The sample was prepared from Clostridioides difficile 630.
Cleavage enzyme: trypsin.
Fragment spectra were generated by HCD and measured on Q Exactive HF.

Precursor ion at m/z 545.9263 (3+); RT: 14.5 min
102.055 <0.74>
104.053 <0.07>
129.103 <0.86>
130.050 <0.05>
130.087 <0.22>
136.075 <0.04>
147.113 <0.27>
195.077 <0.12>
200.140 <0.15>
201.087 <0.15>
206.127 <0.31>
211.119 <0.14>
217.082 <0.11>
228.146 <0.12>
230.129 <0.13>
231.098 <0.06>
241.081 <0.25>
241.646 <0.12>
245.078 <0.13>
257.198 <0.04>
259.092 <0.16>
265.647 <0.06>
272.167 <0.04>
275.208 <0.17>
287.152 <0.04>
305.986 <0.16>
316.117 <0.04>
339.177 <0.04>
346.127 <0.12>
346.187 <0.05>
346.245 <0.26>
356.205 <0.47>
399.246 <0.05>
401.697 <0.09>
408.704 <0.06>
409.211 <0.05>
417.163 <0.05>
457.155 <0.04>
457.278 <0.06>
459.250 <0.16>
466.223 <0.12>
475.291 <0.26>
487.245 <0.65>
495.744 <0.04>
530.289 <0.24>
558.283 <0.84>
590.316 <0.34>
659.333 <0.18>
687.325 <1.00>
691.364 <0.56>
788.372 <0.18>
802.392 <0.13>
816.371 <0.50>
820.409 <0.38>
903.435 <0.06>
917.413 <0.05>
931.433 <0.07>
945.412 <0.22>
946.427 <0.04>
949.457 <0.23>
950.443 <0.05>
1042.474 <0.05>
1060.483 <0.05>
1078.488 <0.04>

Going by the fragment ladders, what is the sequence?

In neutral form, the 3+ precursor at m/z 545.9263 has a mass of 1634.757 Da.

y series, read from the C-terminus, beginning at water plus a proton (19.018):
y1 147.113: +128.095 = K
y2 275.208: +128.095 = K
y3 346.245: +71.037 = A
y4 475.291: +129.046 = E
y5 590.316: +115.025 = D
y6 691.364: +101.048 = T
y7 820.409: +129.045 = E
y8 949.457: +129.048 = E
y9 1078.488: +129.031 = E
From the last y ion up to MH+: 557.28 = residues not identified by this step

b series, read from the N-terminus, starting from a proton (1.007):
b2 228.146: +227.139 = possibly A + R, or L/I + N, or Q + V (order not shown)
b3 356.205: +128.059 = Q
b4 487.245: +131.040 = M
b5 558.283: +71.038 = A
b6 687.325: +129.042 = E
b7 816.371: +129.046 = E
b8 945.412: +129.041 = E

Combined: <227.139>QMAEEETDEAKK. These steps give only the mass of each gap.

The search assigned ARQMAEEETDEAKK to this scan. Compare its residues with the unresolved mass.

227.139 Da is AR, whose residues add up to 227.138.
The whole peptide comes to 1634.757 Da, against 1634.757 measured.

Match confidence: secure
Annotation: 147.113 y1, 275.208 y2, 346.245 y3, 475.291 y4, 590.316 y5, 691.364 y6, 346.187 y6++, 820.409 y7, 949.457 y8, 1078.488 y9, 228.146 b2, 356.205 b3, 487.245 b4, 558.283 b5, 687.325 b6, 816.371 b7, 945.412 b8, 129.103 y1-H2O, 130.087 y1-NH3, 257.198 y2-H2O, 457.278 y4-H2O, 287.152 y5-NH3++, 802.392 y7-H2O, 401.697 y7-H2O++, 931.433 y8-H2O, 466.223 y8-H2O++, 1060.483 y9-H2O, 211.119 b2-NH3, 339.177 b3-NH3, 459.250 a4, 530.289 a5, 659.333 a6, 788.372 a7, 917.413 a8, 200.140 int AK, 201.087 int AE, 217.082 int TD, 231.098 int ET, 241.081 int EE-H2O, 245.078 int DE, 259.092 int EE, 316.117 int DEA, 346.127 int ETD, 417.163 int TDEA, 102.055 imm(E), 104.053 imm(M)